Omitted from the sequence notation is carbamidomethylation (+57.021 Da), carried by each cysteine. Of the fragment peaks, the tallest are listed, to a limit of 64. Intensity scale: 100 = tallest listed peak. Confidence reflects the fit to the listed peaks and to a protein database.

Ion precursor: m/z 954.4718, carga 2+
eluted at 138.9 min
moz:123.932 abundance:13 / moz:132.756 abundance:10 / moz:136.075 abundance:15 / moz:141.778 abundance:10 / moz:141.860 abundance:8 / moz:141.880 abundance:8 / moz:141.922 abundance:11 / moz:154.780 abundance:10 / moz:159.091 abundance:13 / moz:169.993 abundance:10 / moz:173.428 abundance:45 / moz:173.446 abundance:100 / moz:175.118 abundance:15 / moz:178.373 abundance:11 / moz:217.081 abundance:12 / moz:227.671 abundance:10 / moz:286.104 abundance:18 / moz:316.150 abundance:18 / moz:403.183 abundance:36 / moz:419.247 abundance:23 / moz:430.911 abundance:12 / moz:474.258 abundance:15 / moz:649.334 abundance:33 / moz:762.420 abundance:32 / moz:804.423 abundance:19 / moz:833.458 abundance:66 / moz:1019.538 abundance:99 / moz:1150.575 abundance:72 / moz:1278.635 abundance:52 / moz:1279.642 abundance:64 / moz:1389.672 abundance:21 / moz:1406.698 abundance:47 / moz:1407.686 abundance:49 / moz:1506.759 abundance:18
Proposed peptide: VSSEVQQMWALTEMIR
Assignment confidence: 99%
Modified residues: none; Calculated monoisotopic mass: 1906.9281 Da; Explained intensity: 61%; Protein match: Nicolin-1 (Nicn1, Q9CQM0); Protein's organism: Mus musculus; Observed mass: 1906.929 Da
Fragment assignments: imm. W (159.091); y1 (175.118); internal-SE (217.081); internal-SEV (316.150); b4 (403.183); y3 (419.247); y5 (649.334); y6 (762.420); y7 (833.458); y8 (1019.538); y9 (1150.575); y10 (1278.635); y10 isotope (1279.642); y11-17 (1389.672); y11 (1406.698)

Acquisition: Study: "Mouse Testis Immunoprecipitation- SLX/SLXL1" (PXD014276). The sample material stems from Mus musculus. The sample: material: testis lysate; treatment: SLX/SLXL1 antibody immunoprecipitation. Protein digestion was performed with trypsin. Spectra were acquired by HCD fragmentation.